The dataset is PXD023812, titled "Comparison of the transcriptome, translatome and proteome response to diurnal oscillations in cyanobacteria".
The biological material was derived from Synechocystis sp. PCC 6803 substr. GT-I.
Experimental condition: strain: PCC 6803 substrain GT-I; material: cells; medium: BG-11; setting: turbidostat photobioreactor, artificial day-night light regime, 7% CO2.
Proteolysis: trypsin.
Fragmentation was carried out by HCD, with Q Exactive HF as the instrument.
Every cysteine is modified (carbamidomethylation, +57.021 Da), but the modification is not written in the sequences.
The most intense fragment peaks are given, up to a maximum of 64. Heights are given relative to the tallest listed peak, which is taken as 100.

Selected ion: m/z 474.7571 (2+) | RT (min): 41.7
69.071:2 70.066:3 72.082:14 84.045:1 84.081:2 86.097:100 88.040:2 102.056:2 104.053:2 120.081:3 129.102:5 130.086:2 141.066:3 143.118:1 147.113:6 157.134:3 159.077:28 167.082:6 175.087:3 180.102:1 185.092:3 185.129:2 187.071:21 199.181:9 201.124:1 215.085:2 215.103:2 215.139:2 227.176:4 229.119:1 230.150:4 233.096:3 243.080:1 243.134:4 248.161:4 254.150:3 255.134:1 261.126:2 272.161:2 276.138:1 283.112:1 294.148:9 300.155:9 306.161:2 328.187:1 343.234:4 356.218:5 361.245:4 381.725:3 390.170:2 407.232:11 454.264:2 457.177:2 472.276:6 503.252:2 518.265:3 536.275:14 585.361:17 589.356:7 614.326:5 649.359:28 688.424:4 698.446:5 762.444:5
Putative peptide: DAILELM(ox)K
Posterior probability: 0.99
Modifications: oxidation on M7 | Mass error: -0.1 ppm | Bonds covered: 6 of 7 | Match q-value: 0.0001 | Species: Synechocystis sp. | Residues the ladder does not order: D1-A2
Fragment assignments: 84.045 = E-18 immonium | 84.081 = K-17 immonium | 86.097 = L/I immonium | 88.040 = a1 | 102.056 = E immonium | 104.053 = M immonium | 129.102 = y1-18 | 130.086 = y1-17 | 147.113 = y1 | 157.134 = internal AI-28 | 159.077 = a2 | 185.129 = internal AI | 187.071 = b2 | 199.181 = internal IL-28 | 215.139 = internal LE-28 | 227.176 = internal IL | 230.150 = y2-64 | 243.134 = internal LE | 261.126 = internal LM(ox) | 272.161 = a3 | 276.138 = y2-18 | 294.148 = y2 | 300.155 = b3 | 343.234 = y3-64 | 356.218 = internal ILE | 381.725 = y6(2+) | 390.170 = internal ELM(ox) | 407.232 = y3 | 472.276 = y4-64 | 503.252 = internal LELM(ox) | 518.265 = y4-18 | 536.275 = y4 | 585.361 = y5-64 | 649.359 = y5 | 698.446 = y6-64 | 762.444 = y6